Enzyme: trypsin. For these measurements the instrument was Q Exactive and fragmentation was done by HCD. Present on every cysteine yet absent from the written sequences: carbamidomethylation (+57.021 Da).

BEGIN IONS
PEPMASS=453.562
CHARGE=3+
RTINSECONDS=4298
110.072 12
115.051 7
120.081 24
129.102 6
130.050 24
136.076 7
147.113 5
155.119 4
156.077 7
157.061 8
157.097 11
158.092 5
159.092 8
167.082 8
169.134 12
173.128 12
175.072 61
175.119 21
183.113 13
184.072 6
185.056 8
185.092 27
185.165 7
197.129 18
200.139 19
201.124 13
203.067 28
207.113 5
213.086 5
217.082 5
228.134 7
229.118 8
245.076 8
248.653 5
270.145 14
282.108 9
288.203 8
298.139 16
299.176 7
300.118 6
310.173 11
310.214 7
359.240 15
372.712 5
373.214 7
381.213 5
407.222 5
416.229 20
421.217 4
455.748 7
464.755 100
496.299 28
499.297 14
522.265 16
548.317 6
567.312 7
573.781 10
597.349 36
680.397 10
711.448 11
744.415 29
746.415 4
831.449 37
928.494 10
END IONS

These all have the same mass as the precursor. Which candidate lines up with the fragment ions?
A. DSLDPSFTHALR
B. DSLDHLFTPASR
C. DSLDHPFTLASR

DSLDPSFTHALR, candidate A.

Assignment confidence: secure
Fragment matches: immonium H (110.072), immonium F (120.081), int PS-CO (157.097), y1-NH3 (158.092), int PS-H2O (167.082), int SL-CO (173.128), a2 (175.072), y1 (175.119), int SL-H2O (183.113), b2-H2O (185.056), int PS (185.092), int SL (201.124), b2 (203.067), int DP (213.086), int LD (229.118), y4++ (248.653), int DPS-H2O (282.108), y2 (288.203), b3-H2O (298.139), y5++ (299.176), int DPS (300.118), y3 (359.240), y6++ (372.712), y7-H2O++ (407.222), y7++ (416.229), y8-H2O++ (455.748), y8++ (464.755), y4 (496.299), y9++ (522.265), y5 (597.349), y6 (744.415), y7 (831.449), y8 (928.494)